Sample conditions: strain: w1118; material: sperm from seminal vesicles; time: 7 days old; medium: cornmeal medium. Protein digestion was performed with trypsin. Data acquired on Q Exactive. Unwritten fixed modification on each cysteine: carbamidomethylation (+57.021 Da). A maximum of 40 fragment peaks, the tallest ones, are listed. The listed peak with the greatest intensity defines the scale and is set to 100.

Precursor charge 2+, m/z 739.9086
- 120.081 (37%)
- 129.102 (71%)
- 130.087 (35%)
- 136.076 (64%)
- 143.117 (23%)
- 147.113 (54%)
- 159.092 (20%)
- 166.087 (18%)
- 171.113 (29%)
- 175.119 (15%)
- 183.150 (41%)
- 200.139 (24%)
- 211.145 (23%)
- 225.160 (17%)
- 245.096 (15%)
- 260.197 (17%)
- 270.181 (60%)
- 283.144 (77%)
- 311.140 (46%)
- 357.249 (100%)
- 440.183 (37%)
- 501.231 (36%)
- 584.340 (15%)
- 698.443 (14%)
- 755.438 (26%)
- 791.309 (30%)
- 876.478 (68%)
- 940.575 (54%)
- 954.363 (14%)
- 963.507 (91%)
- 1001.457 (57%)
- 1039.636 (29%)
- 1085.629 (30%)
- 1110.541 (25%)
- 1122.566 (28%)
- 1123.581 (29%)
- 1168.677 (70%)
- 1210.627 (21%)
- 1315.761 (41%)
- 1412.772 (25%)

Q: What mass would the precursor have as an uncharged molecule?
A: 1477.803 Da, which is the difference m/z − 1.00728 multiplied by 2.

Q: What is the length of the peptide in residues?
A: Peptide length = 12 residues.

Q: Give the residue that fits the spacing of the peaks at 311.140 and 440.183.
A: Observed 129.043, residue mass 129.043, matched to glutamate (E).

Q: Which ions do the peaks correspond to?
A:
mz,ion
147.113,y1 +K
260.197,y2 +L
357.249,y3 +P
698.443,y6 +EVL
940.575,y8 +NK
1039.636,y9 +V
1168.677,y10 +E
1315.761,y11 +F
311.140,b2 +YF
440.183,b3 +E
1122.566,b9
129.102,y1-H2O
130.087,y1-NH3
283.144,a2
183.150,LP-CO internal
211.145,LP internal
120.081,imm F
136.076,imm Y

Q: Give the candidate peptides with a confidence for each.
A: YFEVNKEVLPLK
Confidence: 90%
Likely also present: GLVVM[Oxidation]SPAVEAVYK (2+), giving b2 171.113, b3 270.181, y8 876.478, y9 963.507, y10 1110.541